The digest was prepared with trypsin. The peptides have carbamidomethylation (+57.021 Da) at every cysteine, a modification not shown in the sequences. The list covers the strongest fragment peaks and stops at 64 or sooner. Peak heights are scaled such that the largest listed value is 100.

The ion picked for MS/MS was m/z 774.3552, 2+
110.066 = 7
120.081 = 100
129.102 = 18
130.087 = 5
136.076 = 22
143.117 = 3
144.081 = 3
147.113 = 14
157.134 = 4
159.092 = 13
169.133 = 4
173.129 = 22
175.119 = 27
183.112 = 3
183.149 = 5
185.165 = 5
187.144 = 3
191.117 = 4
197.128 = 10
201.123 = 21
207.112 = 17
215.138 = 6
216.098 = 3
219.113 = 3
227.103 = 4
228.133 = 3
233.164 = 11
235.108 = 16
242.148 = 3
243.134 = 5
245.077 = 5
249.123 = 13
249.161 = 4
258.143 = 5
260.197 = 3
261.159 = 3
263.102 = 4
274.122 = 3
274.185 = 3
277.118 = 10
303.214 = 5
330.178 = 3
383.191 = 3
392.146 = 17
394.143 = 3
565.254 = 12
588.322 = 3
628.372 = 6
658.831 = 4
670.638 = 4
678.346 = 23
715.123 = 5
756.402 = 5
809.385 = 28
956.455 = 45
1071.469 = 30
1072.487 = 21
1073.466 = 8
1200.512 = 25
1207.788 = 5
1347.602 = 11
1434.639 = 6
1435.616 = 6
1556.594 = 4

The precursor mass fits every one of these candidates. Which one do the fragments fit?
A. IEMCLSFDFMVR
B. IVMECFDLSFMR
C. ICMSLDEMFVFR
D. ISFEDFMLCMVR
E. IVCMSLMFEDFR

Choice D (ISFEDFMLCMVR). Matched ions (b and y): 4 for A, 2 for B, 3 for C, 11 for D and 2 for E.

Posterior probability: 0.99
Ion assignments: immonium F (120.081), y7 (956.455), y8 (1071.469), y6 (809.385), y1 (175.119), y9 (1200.512), y5 (678.346), a2 (173.129), b2 (201.123), int(SF-CO) (207.112), int(FED) (392.146), int(SF) (235.108), int(FE-CO) (249.123), y4 (565.254), y10 (1347.602), int(FE) (277.118), y11 (1434.639), int(ED) (245.077), int(DF) (263.102), b2-H2O (183.112), y2 (274.185), int(LC) (274.122), b3-H2O (330.178), int(DFM) (394.143)